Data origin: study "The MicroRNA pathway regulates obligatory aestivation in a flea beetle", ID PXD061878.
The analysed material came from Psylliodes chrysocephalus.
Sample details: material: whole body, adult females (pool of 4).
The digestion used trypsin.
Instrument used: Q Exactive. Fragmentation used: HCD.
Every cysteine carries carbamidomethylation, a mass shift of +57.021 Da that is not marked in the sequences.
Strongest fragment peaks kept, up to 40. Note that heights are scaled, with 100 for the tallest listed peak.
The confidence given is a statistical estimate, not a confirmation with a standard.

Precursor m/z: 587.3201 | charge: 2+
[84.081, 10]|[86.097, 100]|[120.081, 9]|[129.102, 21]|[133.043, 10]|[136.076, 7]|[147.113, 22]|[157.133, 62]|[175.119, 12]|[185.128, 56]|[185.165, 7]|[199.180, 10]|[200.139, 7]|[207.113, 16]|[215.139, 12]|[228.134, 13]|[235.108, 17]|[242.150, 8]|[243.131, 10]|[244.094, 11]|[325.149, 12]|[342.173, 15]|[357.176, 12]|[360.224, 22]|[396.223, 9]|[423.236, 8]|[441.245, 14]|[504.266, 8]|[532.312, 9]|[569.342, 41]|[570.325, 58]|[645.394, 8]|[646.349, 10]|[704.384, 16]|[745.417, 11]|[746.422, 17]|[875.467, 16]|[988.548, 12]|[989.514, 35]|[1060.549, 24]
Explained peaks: 84.081 = immonium K-NH3, 86.097 = immonium L/I, 129.102 = y1-H2O, 147.113 = y1, 157.133 = a2, 185.128 = b2, 215.139 = internal IT, 242.150 = b3, 244.094 = internal AGD, 357.176 = b4, 504.266 = y4, 704.384 = y6, 989.514 = y9, 1060.549 = y10
Proposed peptide: IAGDITVEVEK
Estimated probability: 99%
Not ruled out: none
Mods: none
Error: -2.7 ppm
Matched intensity: 51%
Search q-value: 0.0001